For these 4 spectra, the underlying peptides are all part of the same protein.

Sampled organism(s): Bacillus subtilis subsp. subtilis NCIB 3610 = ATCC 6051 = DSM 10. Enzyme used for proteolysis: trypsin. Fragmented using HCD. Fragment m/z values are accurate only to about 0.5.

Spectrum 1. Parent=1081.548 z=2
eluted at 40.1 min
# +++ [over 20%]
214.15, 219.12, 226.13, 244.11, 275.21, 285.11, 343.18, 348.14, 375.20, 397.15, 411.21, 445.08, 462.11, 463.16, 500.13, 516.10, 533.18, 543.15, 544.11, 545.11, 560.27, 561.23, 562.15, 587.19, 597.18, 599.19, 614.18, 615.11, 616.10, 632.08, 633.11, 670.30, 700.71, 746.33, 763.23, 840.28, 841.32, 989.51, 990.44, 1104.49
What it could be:
- SMENVAMPVVDSENVSVVKK - 0.99
Peak assignments: 561.23 = b5, 615.11 = b6-NH3, 462.11 = b4, 632.08 = b6, 219.12 = b2, 560.27 = y5, 348.14 = b3, 633.11 = b6 M+1, 614.18 = b6-H2O, 616.10 = b6-NH3 M+1, 562.15 = b5 M+1, 989.51 = y9, 463.16 = b4 M+1, 746.33 = b7-NH3, 543.15 = b5-H2O, 1104.49 = y10, 763.23 = b7, 990.44 = y9 M+1, 275.21 = y2, 445.08 = b4-NH3

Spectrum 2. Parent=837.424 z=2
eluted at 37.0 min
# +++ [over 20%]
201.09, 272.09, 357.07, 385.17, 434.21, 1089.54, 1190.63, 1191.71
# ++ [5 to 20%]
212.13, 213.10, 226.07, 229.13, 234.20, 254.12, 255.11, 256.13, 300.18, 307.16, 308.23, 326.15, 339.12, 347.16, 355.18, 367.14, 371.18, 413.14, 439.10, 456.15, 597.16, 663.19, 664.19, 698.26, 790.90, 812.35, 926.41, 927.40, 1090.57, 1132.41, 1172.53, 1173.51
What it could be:
- EAALVTYNNTYSLSK - 0.99
Peak assignments: 272.09 = b3, 1190.63 = y10, 385.17 = b4, 201.09 = b2, 1191.71 = y10 M+1, 434.21 = y4, 1089.54 = y9, 367.14 = b4-H2O, 926.41 = y8, 254.12 = b3-H2O, 234.20 = y2, 597.16 = y5, 812.35 = y7, 1090.57 = y9 M+1, 1172.53 = y10-H2O, 698.26 = y6, 927.40 = y8 M+1, 456.15 = a5, 347.16 = y3

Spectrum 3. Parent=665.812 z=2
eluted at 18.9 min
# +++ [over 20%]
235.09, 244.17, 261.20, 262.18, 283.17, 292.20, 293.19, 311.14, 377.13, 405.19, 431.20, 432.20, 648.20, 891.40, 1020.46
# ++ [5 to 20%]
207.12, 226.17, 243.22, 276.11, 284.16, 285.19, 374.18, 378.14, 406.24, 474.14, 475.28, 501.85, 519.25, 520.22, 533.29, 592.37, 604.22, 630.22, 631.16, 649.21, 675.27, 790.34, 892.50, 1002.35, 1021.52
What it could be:
- FYETDAAKEEK - 0.99
Peak assignments: 283.17 = a2, 1020.46 = y9, 891.40 = y8, 311.14 = b2, 405.19 = y3, 1021.52 = y9 M+1, 675.27 = y6, 592.37 = y10^2, 790.34 = y7, 892.50 = y8 M+1, 533.29 = y4, 276.11 = y2, 604.22 = y5

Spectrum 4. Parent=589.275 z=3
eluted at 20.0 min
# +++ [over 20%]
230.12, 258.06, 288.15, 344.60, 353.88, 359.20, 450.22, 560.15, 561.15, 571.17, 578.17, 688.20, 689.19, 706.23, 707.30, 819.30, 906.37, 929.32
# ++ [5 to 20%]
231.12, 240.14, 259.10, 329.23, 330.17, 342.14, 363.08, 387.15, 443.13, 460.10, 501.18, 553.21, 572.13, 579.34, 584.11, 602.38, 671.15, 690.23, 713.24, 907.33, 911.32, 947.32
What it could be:
- AATQETEESIQQSSEK - 0.99
Peak assignments: 706.23 = y6, 578.17 = y5, 450.22 = y4, 561.15 = y5-NH3, 688.20 = y6-H2O, 819.30 = y7, 707.30 = y6 M+1, 906.37 = y8, 929.32 = b9-H2O, 258.06 = y2-H2O, 560.15 = y5-H2O, 363.08 = y3, 713.24 = b7-H2O, 501.18 = b5, 584.11 = b6-H2O, 579.34 = y5 M+1, 907.33 = y8 M+1, 947.32 = b9

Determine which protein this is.
Stage II sporulation protein Q (spoIIQ, P71044).

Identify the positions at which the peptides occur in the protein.
SMENVAMPVVDSENVSVVKK (75-94), FYETDAAKEEK (95-105), EAALVTYNNTYSLSK (106-120), AATQETEESIQQSSEK (230-245).

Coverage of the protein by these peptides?
Of the 283 residues in the protein, the peptides cover 62, or 22%.